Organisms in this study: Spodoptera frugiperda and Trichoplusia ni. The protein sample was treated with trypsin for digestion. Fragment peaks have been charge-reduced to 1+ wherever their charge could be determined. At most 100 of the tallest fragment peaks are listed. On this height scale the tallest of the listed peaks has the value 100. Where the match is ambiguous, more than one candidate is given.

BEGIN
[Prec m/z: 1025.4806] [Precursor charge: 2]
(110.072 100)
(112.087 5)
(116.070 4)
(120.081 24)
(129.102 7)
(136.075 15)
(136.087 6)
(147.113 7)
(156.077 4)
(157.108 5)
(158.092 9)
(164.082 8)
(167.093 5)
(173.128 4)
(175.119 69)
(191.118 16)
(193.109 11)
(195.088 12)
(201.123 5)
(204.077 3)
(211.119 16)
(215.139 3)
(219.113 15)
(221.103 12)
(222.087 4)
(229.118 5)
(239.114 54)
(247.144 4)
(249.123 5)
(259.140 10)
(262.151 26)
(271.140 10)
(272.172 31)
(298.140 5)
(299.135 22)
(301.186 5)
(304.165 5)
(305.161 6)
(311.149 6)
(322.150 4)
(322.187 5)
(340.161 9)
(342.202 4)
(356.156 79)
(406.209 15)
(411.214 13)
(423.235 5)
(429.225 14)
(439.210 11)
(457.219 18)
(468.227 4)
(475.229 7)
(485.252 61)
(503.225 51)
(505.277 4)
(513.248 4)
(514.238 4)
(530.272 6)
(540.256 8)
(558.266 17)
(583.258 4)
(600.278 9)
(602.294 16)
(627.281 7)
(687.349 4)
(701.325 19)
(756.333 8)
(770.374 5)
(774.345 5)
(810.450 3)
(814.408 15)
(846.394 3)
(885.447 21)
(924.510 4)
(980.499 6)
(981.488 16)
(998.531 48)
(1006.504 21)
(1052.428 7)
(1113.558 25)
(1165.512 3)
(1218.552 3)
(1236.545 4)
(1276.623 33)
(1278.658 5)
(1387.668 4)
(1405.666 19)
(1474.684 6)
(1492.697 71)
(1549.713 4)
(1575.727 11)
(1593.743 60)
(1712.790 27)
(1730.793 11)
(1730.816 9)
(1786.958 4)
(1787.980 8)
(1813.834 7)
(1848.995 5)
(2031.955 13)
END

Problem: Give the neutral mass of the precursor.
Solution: The calculation (m/z − 1.00728) × 2 returns 2048.947 Da.

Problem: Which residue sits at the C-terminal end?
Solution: Arginine (R)

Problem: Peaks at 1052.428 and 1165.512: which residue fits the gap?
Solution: Taking the difference yields 113.084, in agreement with leucine or isoleucine (L/I), residue mass 113.084.

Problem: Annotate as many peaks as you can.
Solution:
175.119,y1
322.187,y2
485.252,y3
600.278,y4
701.325,y5
814.408,y6
885.447,y7
998.531,y8
1113.558,y9
1276.623,y10
1405.666,y11
1492.697,y12
1593.743,y13
1730.793,y14
219.113,b2
457.219,b4
558.266,b5
774.345,b7
1052.428,b9
1165.512,b10
583.258,b10 2+
1236.545,b11
157.108,y1-H2O
158.092,y1-NH3
305.161,y2-NH3
468.227,y3-NH3
1474.684,y12-H2O
1575.727,y13-H2O
1712.790,y14-H2O
1813.834,y15-H2O
439.210,b4-H2O
540.256,b5-H2O
756.333,b7-H2O
1218.552,b11-H2O
191.118,a2
429.225,a4
530.272,a5
201.123,int. DL-CO
211.119,int. TH-CO
215.139,int. IT
221.103,int. TH-H2O
229.118,int. DL
239.114,int. TH
249.123,int. FT
322.150,int. THT-H2O
340.161,int. THT
110.072,imm H
112.087,imm R-NH3
120.081,imm F
136.075,imm Y

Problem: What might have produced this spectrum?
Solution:
  AFTHTSEYDLAITDYFR (0.99)

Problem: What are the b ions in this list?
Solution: b2, b4, b5, b7, b9, b10 and b11.

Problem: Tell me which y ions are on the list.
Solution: y1, y2, y3, y4, y5, y6, y7, y8, y9, y10, y11, y12, y13 and y14.